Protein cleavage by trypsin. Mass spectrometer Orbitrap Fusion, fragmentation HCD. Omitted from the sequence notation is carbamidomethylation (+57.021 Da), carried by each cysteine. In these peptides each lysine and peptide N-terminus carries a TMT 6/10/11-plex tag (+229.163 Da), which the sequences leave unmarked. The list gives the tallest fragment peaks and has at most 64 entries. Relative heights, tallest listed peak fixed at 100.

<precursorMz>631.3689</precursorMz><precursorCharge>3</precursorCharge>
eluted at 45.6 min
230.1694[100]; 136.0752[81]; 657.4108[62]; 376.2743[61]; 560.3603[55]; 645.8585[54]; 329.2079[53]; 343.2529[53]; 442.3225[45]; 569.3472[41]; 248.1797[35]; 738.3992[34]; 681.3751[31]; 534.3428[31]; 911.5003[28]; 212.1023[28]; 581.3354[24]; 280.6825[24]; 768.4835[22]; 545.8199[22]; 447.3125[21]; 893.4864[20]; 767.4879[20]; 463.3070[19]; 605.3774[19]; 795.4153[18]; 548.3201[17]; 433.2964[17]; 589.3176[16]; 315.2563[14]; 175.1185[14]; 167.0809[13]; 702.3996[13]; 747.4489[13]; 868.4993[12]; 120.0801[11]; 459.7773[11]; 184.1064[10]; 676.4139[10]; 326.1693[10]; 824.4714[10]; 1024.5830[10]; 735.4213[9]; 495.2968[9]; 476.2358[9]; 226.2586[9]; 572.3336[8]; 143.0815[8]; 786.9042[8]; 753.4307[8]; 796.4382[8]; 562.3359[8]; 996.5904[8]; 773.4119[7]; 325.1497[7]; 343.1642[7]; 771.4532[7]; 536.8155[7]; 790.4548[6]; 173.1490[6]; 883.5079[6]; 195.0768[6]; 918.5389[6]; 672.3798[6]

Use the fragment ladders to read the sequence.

The precursor sits at m/z 631.3689 with charge 3+, so the neutral mass is 1891.085 Da.

Take water plus a proton (19.018) as the start and read the y series from the C-terminus:
y1 376.2743: +357.2565 = K(+229.16)
y2 463.3070: +87.0327 = S
y3 560.3603: +97.0533 = P
y4 657.4108: +97.0505 = P
y5 771.4532: +114.0424 = N
y6 868.4993: +97.0461 = P
End of the y ladder to MH+: 1023.59 = a gap, not read here

For the b series, read from the N-terminus and start from a proton (1.007):
b1 343.2529: +342.2456 = L/I with the terminal +229.16
b3 569.3472: +226.0943 = maybe E + P; order not shown
b5 753.4307: +184.0835 = maybe P + S; order not shown
b6 824.4714: +71.0407 = A
b7 911.5003: +87.0289 = S
b8 1024.5830: +113.0827 = L/I

So far the sequence reads L<226.0943><184.0835>ASLPNPPSK, with masses in place of the unread parts. L is written for L/I.

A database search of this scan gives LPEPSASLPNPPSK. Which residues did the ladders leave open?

- PE: calculated 226.095, observed 226.0943
- PS: calculated 184.085, observed 184.0835
The whole peptide comes to 1891.082 Da, against 1891.085 measured.

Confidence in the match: firm, 99%
Fragment annotation:
- intact tag, 230.1694
- y3 2+, 280.6825
- a1, 315.2563
- y4 2+, 329.2079
- b1, 343.2529
- y1, 376.2743
- y2, 463.3070
- y3, 560.3603
- b3, 569.3472
- y4, 657.4108
- b5-H2O, 735.4213
- b5, 753.4307
- y5, 771.4532
- b6, 824.4714
- y6, 868.4993
- a7, 883.5079
- b7-H2O, 893.4864
- b7, 911.5003
- a8, 996.5904
- b8, 1024.5830